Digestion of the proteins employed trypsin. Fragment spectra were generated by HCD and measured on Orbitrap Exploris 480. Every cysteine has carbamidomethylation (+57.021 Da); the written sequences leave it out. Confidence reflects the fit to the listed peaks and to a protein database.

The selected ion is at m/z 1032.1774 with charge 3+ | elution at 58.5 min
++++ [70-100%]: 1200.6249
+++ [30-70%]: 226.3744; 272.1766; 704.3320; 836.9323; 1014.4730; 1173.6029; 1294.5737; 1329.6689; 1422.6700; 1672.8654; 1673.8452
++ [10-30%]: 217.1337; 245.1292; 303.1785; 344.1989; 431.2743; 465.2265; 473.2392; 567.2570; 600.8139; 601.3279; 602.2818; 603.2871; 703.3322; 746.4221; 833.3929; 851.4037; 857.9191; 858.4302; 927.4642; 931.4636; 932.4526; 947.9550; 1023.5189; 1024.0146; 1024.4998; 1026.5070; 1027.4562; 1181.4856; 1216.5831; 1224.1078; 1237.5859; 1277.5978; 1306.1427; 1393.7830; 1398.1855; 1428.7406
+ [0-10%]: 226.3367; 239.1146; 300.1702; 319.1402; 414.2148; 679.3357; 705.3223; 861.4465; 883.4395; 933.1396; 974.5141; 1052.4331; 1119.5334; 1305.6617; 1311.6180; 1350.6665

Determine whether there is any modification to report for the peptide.
Nope.

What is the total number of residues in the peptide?
The peptide has 26 residues.

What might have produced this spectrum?
WINAGHEEDELKPFVEPELDISDQKR (prob. 99%)

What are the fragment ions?
431.2743 y(3), 746.4221 y(6), 861.4465 y(7), 1200.6249 y(10), 600.8139 y(10)(2+), 1329.6689 y(11), 1428.7406 y(12), 1672.8654 y(14), 836.9323 y(14)(2+), 1398.1855 y(24)(2+), 932.4526 y(24)(3+), 300.1702 b(2), 414.2148 b(3), 679.3357 b(6), 1052.4331 b(9), 1181.4856 b(10), 1294.5737 b(11), 1422.6700 b(12), 883.4395 b(15)(2+), 947.9550 b(16)(2+), 703.3322 b(12)-NH3(2+), 272.1766 a(2), 1026.5070 prec-NH3(3+), 217.1337 internal PF-CO, 245.1292 internal PF, 344.1989 internal PFV, 473.2392 internal PFVE